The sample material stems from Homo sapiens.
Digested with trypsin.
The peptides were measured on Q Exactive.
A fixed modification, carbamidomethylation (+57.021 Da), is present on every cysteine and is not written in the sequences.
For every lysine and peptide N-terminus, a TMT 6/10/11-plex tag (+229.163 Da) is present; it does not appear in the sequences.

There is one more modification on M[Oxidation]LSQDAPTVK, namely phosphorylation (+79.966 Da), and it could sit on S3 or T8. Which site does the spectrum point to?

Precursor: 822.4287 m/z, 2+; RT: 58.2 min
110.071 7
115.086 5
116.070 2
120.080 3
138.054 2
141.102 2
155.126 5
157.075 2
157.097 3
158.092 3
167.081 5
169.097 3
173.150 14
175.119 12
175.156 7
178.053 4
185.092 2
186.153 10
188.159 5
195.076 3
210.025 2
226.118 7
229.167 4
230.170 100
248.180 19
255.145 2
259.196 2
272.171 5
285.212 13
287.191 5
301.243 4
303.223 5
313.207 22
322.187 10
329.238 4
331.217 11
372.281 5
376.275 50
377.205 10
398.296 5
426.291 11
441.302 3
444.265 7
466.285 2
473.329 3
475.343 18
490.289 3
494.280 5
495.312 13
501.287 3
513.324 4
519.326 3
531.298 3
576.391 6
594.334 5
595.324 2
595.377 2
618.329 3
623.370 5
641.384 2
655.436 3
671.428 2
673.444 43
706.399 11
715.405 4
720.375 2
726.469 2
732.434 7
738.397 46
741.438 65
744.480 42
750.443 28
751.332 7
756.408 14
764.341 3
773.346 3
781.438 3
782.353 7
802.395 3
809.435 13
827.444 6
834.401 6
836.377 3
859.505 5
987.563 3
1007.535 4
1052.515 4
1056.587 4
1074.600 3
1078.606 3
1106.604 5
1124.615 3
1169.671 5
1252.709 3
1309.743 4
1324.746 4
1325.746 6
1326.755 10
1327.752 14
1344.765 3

Modified at S3: M[Oxidation]LS[Phospho]QDAPTVK. A fit to y3 at 576.391, y4 at 673.444 and y5 at 744.480 is obtained with S3 and not with T8.

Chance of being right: 99%
Annotated peaks:
mz,ion
376.275,y1
475.343,y2
576.391,y3
673.444,y4
744.480,y5
859.505,y6
987.563,y7
377.205,b1
490.289,b2
655.436,y4-H2O
726.469,y5-H2O
1056.587,y8-H3PO4
1169.671,y9-H3PO4
426.291,b2-CH4SO
802.395,b5-H3PO4
836.377,b5-CH4SO
230.170,cleaved tag